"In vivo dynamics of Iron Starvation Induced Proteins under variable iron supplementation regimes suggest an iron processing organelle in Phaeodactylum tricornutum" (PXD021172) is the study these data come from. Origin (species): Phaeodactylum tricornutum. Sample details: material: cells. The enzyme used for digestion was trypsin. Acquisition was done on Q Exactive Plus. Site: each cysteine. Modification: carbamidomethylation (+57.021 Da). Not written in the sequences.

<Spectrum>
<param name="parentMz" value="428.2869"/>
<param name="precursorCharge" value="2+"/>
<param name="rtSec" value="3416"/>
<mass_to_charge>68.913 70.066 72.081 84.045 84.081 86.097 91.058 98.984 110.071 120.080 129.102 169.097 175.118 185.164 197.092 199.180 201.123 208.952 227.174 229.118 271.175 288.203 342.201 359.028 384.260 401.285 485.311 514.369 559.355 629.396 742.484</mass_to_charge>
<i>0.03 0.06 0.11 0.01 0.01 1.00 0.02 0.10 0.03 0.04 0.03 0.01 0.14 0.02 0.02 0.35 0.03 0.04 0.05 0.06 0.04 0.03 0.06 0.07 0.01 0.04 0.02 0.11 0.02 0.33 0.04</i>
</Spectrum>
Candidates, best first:
* LIDLLIR 50%
* ILDLLLR 50%
Ion assignments (best match): 175.12 (y1), 288.20 (y2), 401.29 (y3), 514.37 (y4), 629.40 (y5), 742.48 (y6), 227.17 (b2), 342.20 (b3), 271.18 (y2-NH3), 384.26 (y3-NH3), 199.18 (a2), 201.12 (internal ID-CO), 229.12 (internal ID), 86.10 (immonium L/I)